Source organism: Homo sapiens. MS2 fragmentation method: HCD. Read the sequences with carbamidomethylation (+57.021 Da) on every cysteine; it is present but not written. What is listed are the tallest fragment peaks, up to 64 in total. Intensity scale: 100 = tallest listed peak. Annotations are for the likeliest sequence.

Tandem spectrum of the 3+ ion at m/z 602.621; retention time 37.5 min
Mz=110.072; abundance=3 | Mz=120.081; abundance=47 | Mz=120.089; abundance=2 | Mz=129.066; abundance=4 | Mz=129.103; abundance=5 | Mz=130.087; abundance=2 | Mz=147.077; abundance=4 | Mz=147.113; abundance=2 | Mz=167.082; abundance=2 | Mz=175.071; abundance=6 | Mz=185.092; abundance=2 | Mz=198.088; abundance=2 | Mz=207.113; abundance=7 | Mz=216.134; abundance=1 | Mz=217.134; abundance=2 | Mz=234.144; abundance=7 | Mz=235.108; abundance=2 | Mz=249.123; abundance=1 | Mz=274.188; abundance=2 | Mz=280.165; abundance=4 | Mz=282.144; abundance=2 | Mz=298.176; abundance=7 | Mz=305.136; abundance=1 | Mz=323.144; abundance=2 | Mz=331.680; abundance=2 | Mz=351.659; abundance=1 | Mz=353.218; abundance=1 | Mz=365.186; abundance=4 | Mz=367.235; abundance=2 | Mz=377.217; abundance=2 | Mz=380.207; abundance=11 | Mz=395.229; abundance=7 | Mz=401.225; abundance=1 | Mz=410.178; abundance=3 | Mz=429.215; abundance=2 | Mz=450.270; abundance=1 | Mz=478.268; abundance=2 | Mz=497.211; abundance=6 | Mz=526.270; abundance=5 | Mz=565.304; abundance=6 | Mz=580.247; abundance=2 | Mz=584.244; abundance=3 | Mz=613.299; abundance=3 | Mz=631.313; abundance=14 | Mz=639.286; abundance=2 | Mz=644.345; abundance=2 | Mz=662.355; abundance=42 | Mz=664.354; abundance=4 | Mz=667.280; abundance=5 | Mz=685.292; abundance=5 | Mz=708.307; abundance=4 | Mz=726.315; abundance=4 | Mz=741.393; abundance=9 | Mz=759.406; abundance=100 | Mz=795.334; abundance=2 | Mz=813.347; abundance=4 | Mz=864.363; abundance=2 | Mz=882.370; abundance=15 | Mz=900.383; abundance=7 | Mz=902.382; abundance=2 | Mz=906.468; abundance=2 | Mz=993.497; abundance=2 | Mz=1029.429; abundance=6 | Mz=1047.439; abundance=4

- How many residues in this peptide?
  Residue count: 17.

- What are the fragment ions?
  147.11 [y1], 234.14 [y2], 365.19 [y3], 478.27 [y4], 565.30 [y5], 662.36 [y6], 331.68 [y6 2+], 759.41 [y7], 380.21 [y7 2+], 906.47 [y8], 993.50 [y9], 175.07 [b2], 497.21 [b5], 584.24 [b6], 685.29 [b7], 813.35 [b8], 900.38 [b9], 1047.44 [b10], 129.10 [y1-H2O], 130.09 [y1-NH3], 216.13 [y2-H2O], 644.35 [y6-H2O], 741.39 [y7-H2O], 667.28 [b7-H2O], 795.33 [b8-H2O], 882.37 [b9-H2O], 1029.43 [b10-H2O], 147.08 [a2], 167.08 [internal-PS-H2O], 185.09 [internal-PS], 207.11 [internal-SF-CO], 235.11 [internal-SF], 280.17 [internal-PSL-H2O], 282.14 [internal-PPS], 298.18 [internal-PSL], 323.14 [internal-GQH], 395.23 [internal-PPSL], 410.18 [internal-SGQH], 429.22 [internal-SFPP], 526.27 [internal-PPSLM], 613.30 [internal-PPSLMS], 110.07 [imm H], 120.08 [imm F]

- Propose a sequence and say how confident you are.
  SSGQHSTQSFPPSLMSK - confident

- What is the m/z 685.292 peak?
  What appears at m/z 685.292 is b7, namely the first 7 residues (SSGQHST), charge 1+.

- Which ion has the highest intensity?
  The identity of the m/z 759.406 peak is y7: the last 7 residues (PPSLMSK), charge 1+.

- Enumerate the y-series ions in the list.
  y1, y2, y3, y4, y5, y6, y7, y8 and y9.